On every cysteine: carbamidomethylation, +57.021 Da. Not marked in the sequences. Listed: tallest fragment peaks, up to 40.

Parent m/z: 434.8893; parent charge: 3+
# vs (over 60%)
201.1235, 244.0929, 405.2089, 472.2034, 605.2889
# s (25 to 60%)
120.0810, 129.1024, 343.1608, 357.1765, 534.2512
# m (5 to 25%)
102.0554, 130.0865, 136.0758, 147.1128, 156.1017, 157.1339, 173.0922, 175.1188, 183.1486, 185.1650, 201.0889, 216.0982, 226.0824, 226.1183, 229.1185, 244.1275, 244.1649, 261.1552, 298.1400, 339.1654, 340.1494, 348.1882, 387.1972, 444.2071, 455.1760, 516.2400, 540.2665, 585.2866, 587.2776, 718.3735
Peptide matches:
1) DINELIAEGSNK (very high, 99%)
PTMs: none | Chemical formula: C54H91N15O22 | Monoisotopic mass: 1301.6463 Da | Backbone bonds with an ion: 10 of 11 | Source protein: 60S acidic ribosomal protein P2 (BJF96_g7785, A0A2J8BW35) | Location: 50-61 | Residues the ladder does not order: D1-I2
Explained peaks:
imm. E	102.06
y1-H2O	129.10
y1-NH3	130.09
y1	147.11
int(AE-CO)	173.09
int(AE)	201.09
a2	201.12
int(NE-CO)	216.10
int(NE-H2O)	226.08
b2	229.12
int(NE)	244.09
y2-NH3	244.13
y2	261.16
int(INE-H2O)	339.17
b3	343.16
y3	348.19
int(INE)	357.18
y4-H2O	387.20
y4	405.21
a4	444.21
b4-NH3	455.18
b4	472.20
y5-H2O	516.24
y5	534.25
b5	585.29
y6-H2O	587.28
y6	605.29
y7	718.37

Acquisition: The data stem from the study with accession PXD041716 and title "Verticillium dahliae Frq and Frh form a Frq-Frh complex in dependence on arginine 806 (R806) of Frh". The specimen is from Verticillium dahliae JR2. Recorded for this sample: strain: JR2; material: mycelium; medium: simulated xylem medium; time: 2 days; extract: GFP pull-down eluate. The digestion used trypsin. Instrument | Q Exactive HF. Charge deconvolution was applied to those fragments whose charge was readable.